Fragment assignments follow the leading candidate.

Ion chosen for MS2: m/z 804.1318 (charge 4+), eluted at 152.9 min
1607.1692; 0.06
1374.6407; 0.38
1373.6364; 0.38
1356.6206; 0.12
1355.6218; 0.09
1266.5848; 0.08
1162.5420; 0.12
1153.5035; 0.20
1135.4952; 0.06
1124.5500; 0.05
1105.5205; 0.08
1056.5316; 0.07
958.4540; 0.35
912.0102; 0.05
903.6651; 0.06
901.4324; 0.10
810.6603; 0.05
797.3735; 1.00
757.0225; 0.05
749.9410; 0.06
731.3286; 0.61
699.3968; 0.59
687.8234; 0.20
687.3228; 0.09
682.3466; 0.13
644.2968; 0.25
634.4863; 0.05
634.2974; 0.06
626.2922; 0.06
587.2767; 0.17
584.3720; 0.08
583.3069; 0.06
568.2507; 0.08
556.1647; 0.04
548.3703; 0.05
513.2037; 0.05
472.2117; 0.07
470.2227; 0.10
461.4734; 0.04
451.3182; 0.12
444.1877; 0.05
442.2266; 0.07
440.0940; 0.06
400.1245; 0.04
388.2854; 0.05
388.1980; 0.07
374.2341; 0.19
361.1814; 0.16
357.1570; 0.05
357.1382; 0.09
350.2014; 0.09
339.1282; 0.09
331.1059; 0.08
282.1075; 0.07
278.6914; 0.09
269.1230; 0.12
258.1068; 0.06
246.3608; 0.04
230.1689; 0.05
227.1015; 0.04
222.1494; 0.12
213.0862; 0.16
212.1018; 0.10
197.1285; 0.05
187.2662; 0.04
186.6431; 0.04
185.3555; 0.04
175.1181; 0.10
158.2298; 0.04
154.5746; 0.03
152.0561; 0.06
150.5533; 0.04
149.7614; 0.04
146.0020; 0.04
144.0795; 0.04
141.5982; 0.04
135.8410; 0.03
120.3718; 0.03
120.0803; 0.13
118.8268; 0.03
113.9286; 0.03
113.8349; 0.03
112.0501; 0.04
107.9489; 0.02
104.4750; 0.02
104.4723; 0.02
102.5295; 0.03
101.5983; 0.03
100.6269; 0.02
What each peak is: 175.1181: y1 +R; 361.1814: y3 +GE; 587.2767: y5 +PE; 644.2968: y6 +G; 731.3286: y7 +S; 901.4324: y9 +GL; 958.4540: y10 +G; 1105.5205: y11 +F; 1162.5420: y12 +G; 1373.6364: y14 +PN; 687.3228: y14 2+; 472.2117: b1 +[TMTpro]-S[Phospho]; 682.3466: b3 +PL; 797.3735: b4 +D; 1153.5035: b8; 1266.5848: b9 +L; 626.2922: y6-H2O; 1355.6218: y14-H2O; 1356.6206: y14-NH3; 584.3720: b3-H3PO4; 699.3968: b4-H3PO4; 1135.4952: b8-H2O; 212.1018: PN internal; 213.0862: DP internal; 227.1015: PE internal; 269.1230: PNG internal; 357.1382: PDSG internal; 470.2227: PDSGL internal; 583.3069: PDSGLL internal; 120.0803: imm F; 1374.6407: y14 13C
Proposed sequence: [TMTpro]-S[Phospho]PLDPDSGLLSC[Carbamidomethyl]TLPNGFGGLSGPEGER
Confidence: 99%
Next best: nothing close
Modifications: a TMTpro tag on the N-terminus, phosphorylation on S1 and carbamidomethylation on C12
Chemical formula: C128[13C]7H215N34[15N]2O50PS
Calculated monoisotopic mass: 3212.5022 Da
Precursor mass error: -1.3 ppm
Observed mass: 3212.498 Da
Order not shown by the fragments: P2-L3, P5-G8, L10-L14, P15-N16, G20-L21, P24-E25, G26-E27

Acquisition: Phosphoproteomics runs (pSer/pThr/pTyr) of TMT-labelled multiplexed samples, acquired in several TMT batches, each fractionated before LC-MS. The sample: fraction: 1. Peptides were generated by digestion with trypsin. For these spectra the fragmentation method was HCD.